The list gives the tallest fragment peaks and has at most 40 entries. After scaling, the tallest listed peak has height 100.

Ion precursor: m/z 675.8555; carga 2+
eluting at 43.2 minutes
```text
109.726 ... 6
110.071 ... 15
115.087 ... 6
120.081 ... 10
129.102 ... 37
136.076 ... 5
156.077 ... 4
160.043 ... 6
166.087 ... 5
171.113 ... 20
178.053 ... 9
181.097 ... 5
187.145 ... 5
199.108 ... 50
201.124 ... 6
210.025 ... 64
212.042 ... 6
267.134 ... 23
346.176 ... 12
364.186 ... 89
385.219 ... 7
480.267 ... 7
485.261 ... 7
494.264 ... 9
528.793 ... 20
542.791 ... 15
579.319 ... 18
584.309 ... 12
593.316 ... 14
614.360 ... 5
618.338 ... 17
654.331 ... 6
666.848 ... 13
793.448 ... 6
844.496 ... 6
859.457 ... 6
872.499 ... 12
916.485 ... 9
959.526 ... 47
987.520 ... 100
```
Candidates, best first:
* DLRTKSTGGAPTF | confident
Modified residues: none
Monoisotopic mass: 1349.6939 Da
Precursor error: +1.9 ppm
Bond coverage: 8 of 12
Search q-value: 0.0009
Protein: Profilin-1 (PFN1, P07737)
Protein positions: 87-99
Taxon: Homo sapiens
Measured neutral mass: 1349.696 Da
Specificity: one end was not made by the enzyme
Residues whose order the peaks leave open: L2-R3, T4-K5, S6-G8
Marked peaks:
m/z 166.087: y1 +F
m/z 267.134: y2 +T
m/z 364.186: y3 +P
m/z 618.338: y12++
m/z 385.219: b3 +DLR
m/z 614.360: b5 +TK
m/z 859.457: b8 +STG
m/z 916.485: b9 +G
m/z 987.520: b10 +A
m/z 494.264: b10++
m/z 542.791: b11++ +P
m/z 593.316: b12++ +T
m/z 346.176: y3-H2O
m/z 485.261: b10-H2O++
m/z 584.309: b12-H2O++
m/z 201.124: a2
m/z 959.526: a10
m/z 666.848: p-H2O++
m/z 171.113: PT-CO internal
m/z 181.097: PT-H2O internal
m/z 199.108: PT internal
m/z 120.081: imm. F

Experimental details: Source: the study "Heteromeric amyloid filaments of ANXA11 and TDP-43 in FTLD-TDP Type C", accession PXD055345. Organism(s): Homo sapiens. Conditions of this sample: material: prefrontal cortex, sarkosyl-insoluble filament extract; clinical group: FTLD-TDP type C; extract: sarkosyl-insoluble, chymotrypsin digest; fraction: 3. The protease used was chymotrypsin. MS2 spectra: HCD, acquired on Q Exactive Plus.